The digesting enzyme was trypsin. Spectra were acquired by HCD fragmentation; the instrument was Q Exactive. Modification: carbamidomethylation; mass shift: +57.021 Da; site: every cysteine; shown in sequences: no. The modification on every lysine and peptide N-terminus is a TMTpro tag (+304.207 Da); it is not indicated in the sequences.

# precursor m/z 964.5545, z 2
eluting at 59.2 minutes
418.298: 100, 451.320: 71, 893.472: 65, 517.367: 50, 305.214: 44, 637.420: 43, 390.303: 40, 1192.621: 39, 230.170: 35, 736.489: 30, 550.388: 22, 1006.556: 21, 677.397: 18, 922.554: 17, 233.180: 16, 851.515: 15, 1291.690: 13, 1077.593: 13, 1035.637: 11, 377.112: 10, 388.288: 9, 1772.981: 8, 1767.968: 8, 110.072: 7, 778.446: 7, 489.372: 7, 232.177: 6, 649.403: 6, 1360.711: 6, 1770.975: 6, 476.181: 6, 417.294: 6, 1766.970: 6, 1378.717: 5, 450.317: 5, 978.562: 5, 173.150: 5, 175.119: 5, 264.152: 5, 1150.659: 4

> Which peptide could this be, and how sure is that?
- LVCTDIADVSVK | 99%

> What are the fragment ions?
- 305.214: whole tag
- 377.112: internal-CTD
- 390.303: a(1)
- 418.298: b(1)
- 451.320: y(1)
- 476.181: internal-VCTD
- 489.372: a(2)
- 517.367: b(2)
- 550.388: y(2)
- 637.420: y(3)
- 649.403: a(3)
- 677.397: b(3)
- 736.489: y(4)
- 778.446: b(4)
- 851.515: y(5)
- 893.472: b(5)
- 922.554: y(6)
- 978.562: a(6)
- 1006.556: b(6)
- 1035.637: y(7)
- 1077.593: b(7)
- 1150.659: y(8)
- 1192.621: b(8)
- 1291.690: b(9)
- 1360.711: b(10)-H2O
- 1378.717: b(10)

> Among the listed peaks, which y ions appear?
y1, y2, y3, y4, y5, y6, y7 and y8.

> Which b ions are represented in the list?
b1, b2, b3, b4, b5, b6, b7, b8, b9 and b10.

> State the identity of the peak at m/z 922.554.
At m/z 922.554 the ion is y(6), which denotes the last 6 residues (ADVSVK), charge 1+.